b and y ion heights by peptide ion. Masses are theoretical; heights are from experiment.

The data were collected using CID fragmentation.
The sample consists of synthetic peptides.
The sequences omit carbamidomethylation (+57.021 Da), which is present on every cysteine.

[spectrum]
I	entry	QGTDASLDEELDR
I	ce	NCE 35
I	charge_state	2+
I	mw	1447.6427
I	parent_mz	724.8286
mz	I (%)	annotation
1320.5914	1.3	y12
1274.5383	6.7	b12
1263.5699	6.7	y11
1162.5222	12.0	y10
1159.5114	2.7	b11
1047.4952	33.3	y9
1046.4272	4.0	b10
976.4582	100.0	y8
917.3847	4.0	b9
889.4261	56.0	y7
788.3421	5.3	b8
776.3421	82.7	y6
673.3151	5.3	b7
661.3151	33.3	y5
660.7993	9.3	y12++
632.2886	6.7	y11++
581.7648	1.3	y10++
560.2311	1.3	b6
532.2725	25.3	y4
524.2513	2.7	y9++
488.7327	2.7	y8++
473.1991	4.0	b5
445.2167	1.3	y7++
403.2299	16.0	y3
402.1619	4.0	b4
290.1459	9.3	y2

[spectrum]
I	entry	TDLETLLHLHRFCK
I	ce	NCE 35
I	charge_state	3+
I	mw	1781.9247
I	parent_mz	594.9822
mz	I (%)	annotation
860.4559	1.0	y6
841.4458	24.0	y13++
818.9169	3.0	b13++
786.4244	2.0	b7
783.9323	100.0	y12++
747.3719	3.0	y5
738.9016	1.0	b12++
727.3903	50.0	y11++
673.3403	2.0	b6
665.3673	1.0	b11++
662.8690	44.0	y10++
612.3452	7.0	y9++
610.3130	2.0	y4
560.2562	2.0	b5
555.8031	16.0	y8++
499.2611	11.0	y7++
459.2086	4.0	b4
454.2119	1.0	y3
430.7316	4.0	y6++
374.1896	2.0	y5++
330.1660	5.0	b3
227.6096	1.0	y3++
217.0819	11.0	b2

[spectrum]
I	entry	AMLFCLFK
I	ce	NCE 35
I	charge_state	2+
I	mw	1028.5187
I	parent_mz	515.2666
mz	I (%)	annotation
883.4205	10.0	b7
827.4484	100.0	y6
736.3521	7.0	b6
714.3643	50.0	y5
623.2680	1.0	b5
567.2960	12.0	y4
479.7481	8.0	y7++
463.2374	3.0	b4
414.2278	25.0	y6++
407.2653	2.0	y3
316.1689	11.0	b3
294.1812	7.0	y2
203.0849	24.0	b2

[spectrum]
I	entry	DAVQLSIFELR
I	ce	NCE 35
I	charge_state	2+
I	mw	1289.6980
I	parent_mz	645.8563
mz	I (%)	annotation
1116.5935	6.0	b10
1104.6411	1.0	y9
1005.5728	43.0	y8
1003.5095	8.0	b9
877.5142	54.0	y7
874.4669	12.0	b8
764.4301	100.0	y6
727.3985	9.0	b7
677.3981	28.0	y5
614.3144	20.0	b6
588.3428	2.0	y10++
564.3140	62.0	y4
552.8242	35.0	y9++
527.2824	45.0	b5
503.2900	19.0	y8++
417.2456	24.0	y3
414.1983	11.0	b4
288.2030	14.0	y2
286.1397	18.0	b3
187.0713	2.0	b2

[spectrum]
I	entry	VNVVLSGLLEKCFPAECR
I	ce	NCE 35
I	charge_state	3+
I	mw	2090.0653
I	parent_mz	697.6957
mz	I (%)	annotation
1459.7977	4.0	b13
1312.7294	3.0	b12
1152.6987	2.0	b11
1024.6038	3.0	b10
996.5057	8.0	y17++
939.3812	86.0	y7
895.5612	3.0	b9
889.9500	100.0	y15++
878.9688	1.0	b16++
840.4158	92.0	y14++
814.4474	2.0	b15++
783.8738	43.0	y13++
782.4771	3.0	b8
779.3505	9.0	y6
740.3578	26.0	y12++
730.4025	19.0	b13++
711.8470	4.0	y11++
669.3930	1.0	b7
656.8683	10.0	b12++
655.3050	9.0	y10++
632.2820	65.0	y5
612.3715	7.0	b6
598.7630	6.0	y9++
576.8530	5.0	b11++
535.2293	7.0	y4
534.2417	4.0	y8++
525.3395	6.0	b5
470.1942	1.0	y7++
464.1922	3.0	y3
412.2554	6.0	b4
390.1789	5.0	y6++
335.1496	2.0	y2
316.6447	13.0	y5++
313.1870	13.0	b3
268.1183	2.0	y4++
214.1186	8.0	b2

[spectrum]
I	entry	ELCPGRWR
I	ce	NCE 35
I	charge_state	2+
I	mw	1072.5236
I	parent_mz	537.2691
mz	I (%)	annotation
899.4193	8.0	b7
831.4042	3.0	y6
713.3399	6.0	b6
671.3736	18.0	y5
574.3209	1.0	y4
557.2388	5.0	b5
500.2173	1.0	b4
472.7478	100.0	y7++
416.2057	19.0	y6++
403.1646	4.0	b3
361.1983	9.0	y2
357.1736	2.0	b6++
336.1904	18.0	y5++
243.1339	2.0	b2
175.1190	6.0	y1

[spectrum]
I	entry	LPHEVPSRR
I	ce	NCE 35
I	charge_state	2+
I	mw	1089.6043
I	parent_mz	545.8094
mz	I (%)	annotation
916.4999	12.0	b8
880.4748	4.0	y7
743.4158	11.0	y6
673.3668	2.0	b6
614.3733	18.0	y5
576.3140	8.0	b5
515.3049	22.0	y4
489.2674	29.0	y8++
477.2456	11.0	b4
458.7536	4.0	b8++
440.7410	100.0	y7++
418.2521	2.0	y3
372.2116	2.0	y6++
348.2030	8.0	b3
331.2201	3.0	y2
307.6903	2.0	y5++
175.1190	11.0	y1

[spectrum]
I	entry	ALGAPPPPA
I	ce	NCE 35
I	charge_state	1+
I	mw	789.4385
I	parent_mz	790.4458
mz	I (%)	annotation
604.3453	1.0	b7
507.2926	2.0	b6
478.2660	100.0	y5
381.2133	9.0	y4
284.1605	13.0	y3

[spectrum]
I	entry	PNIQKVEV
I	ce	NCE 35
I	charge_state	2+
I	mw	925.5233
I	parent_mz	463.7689
mz	I (%)	annotation
829.4778	12.6	y7
809.4516	18.4	b7
715.4349	41.4	y6
680.4090	33.3	b6
602.3508	35.6	y5
581.3406	11.5	b5
474.2922	14.9	y4
453.2456	17.2	b4
415.2425	25.3	y7++
405.2294	100.0	b7++
358.2211	2.3	y6++
346.1973	6.9	y3
340.7081	4.6	b6++
325.1870	19.5	b3
301.6790	5.7	y5++
247.1288	8.0	y2
212.1030	42.5	b2

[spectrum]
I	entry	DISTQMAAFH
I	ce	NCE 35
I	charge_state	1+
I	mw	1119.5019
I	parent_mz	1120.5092
mz	I (%)	annotation
1005.4822	72.0	y9
965.4397	100.0	b9
892.3982	29.0	y8
818.3713	100.0	b8
805.3661	20.0	y7
747.3342	39.0	b7
704.3185	9.0	y6
676.2971	14.0	b6
576.2599	26.0	y5
545.2566	8.0	b5
445.2194	21.0	y4
417.1980	2.0	b4
374.1823	19.0	y3

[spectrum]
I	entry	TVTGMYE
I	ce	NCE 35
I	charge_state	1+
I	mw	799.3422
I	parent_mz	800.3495
mz	I (%)	annotation
653.2963	52.3	b6
600.2334	100.0	y5
499.1857	9.3	y4
490.2330	34.9	b5
442.1642	4.7	y3
359.1925	3.5	b4
311.1237	18.6	y2

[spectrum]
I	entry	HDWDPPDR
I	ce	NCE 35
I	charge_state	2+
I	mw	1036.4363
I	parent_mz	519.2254
mz	I (%)	annotation
900.3846	4.0	y7
863.3318	2.0	b7
785.3577	7.0	y6
599.2784	2.0	y5
554.1994	88.0	b4
484.2514	100.0	y4
439.1725	2.0	b3
253.0931	10.0	b2
175.1190	2.0	y1

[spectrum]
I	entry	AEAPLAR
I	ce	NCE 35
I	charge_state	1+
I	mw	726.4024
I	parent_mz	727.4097
mz	I (%)	annotation
553.2980	3.0	b6
527.3300	100.0	y5
482.2609	2.0	b5
456.2929	5.0	y4